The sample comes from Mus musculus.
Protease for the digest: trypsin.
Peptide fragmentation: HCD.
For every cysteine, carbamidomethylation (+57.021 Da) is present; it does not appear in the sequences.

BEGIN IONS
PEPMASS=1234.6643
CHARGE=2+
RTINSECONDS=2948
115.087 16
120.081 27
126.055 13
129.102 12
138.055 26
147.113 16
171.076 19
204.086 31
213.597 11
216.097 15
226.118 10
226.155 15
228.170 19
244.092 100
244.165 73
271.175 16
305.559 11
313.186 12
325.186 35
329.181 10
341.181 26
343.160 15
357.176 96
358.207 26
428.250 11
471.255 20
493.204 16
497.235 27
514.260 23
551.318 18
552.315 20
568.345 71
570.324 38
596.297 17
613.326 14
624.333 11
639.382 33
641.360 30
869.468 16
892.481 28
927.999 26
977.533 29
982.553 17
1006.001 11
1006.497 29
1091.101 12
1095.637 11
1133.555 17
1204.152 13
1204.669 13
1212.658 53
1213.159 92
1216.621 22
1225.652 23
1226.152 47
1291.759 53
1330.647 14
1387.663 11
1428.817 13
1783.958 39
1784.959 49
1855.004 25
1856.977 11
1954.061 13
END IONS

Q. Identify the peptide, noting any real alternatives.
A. NELRVAPEEHPTLLTEAPLNPK
ID confidence: probable
Other contenders: n/a

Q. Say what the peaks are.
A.
y1-H2O	129.102
y1	147.113
a2	216.097
y2-H2O	226.155
b2	244.092
y2	244.165
int(PLN)	325.186
a3	329.181
y3-NH3	341.181
b3	357.176
y3	358.207
int(PEEH)	493.204
y5-NH3	551.318
y5	568.345
y6	639.382
y8	869.468
y9	982.553
y10	1095.637
parent-H2O^2	1225.652
parent-NH3^2	1226.152
y17	1856.977

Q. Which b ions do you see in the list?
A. b2 and b3.

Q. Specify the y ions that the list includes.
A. y1, y2, y3, y5, y6, y8, y9, y10 and y17.

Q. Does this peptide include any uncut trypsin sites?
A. Uncut after R4; total 1.

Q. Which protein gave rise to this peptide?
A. Actin, alpha skeletal muscle (Acta1, P68134), residues 94 to 115; it is shared, with other genes numbering 4.